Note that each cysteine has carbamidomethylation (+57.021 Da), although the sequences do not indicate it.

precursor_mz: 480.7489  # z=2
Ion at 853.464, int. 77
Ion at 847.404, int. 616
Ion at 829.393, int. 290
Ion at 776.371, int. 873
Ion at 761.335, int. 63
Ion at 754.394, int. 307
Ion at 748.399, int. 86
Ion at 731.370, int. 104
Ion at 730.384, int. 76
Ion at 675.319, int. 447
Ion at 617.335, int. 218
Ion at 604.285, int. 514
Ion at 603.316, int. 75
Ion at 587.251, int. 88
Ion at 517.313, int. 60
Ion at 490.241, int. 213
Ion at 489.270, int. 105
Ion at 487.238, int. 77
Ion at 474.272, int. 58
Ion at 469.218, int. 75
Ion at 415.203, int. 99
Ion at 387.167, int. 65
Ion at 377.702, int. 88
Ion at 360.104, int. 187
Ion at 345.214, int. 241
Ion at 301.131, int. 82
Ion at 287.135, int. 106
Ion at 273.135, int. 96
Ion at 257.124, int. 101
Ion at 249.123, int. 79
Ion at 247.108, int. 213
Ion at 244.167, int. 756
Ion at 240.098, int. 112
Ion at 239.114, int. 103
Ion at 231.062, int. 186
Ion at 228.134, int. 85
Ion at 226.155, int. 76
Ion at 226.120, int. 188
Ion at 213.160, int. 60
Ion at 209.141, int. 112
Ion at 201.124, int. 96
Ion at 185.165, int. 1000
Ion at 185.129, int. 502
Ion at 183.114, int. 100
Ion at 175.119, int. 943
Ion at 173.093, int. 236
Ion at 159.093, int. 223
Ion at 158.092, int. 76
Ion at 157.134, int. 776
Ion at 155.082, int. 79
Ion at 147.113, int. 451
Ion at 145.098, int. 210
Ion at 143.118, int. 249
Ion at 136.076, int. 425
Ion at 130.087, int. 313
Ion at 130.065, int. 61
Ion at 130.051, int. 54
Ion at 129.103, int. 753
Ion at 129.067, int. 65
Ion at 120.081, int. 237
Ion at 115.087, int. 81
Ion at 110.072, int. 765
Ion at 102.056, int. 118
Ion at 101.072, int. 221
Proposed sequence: IATANWER [99%]
Chemical formula: C42H65N13O13
Share of listed intensity explained: 38%
Bonds covered: 6 of 7
Protein match: Large ribosomal subunit protein uL29m (mrpl4, Q7S910)
Organism: Neurospora crassa
Neutral mass: 959.483 Da
Fragment matches: {"y1": 175.119, "y3": 490.241, "y4": 604.285, "y5": 675.319, "y6": 776.371, "y7": 847.404, "b2": 185.129, "y1-NH3": 158.092, "y2-NH3": 287.135, "y4-NH3": 587.251, "y7-H2O": 829.393, "y7-H2O²⁺": 415.203, "a2": 157.134, "immonium E": 102.056, "immonium W": 159.093}

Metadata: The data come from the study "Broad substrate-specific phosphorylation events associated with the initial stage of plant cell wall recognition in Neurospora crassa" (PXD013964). The origin of the sample is Neurospora crassa. The sample: strain: FGSC 2489; genotype: wild type; medium: Vogel's salts, pre-grown on 2% sucrose; treatment: D-xylose; dose: 2 mM; time: 2 minute. Proteolysis: trypsin. Instrument: Q Exactive.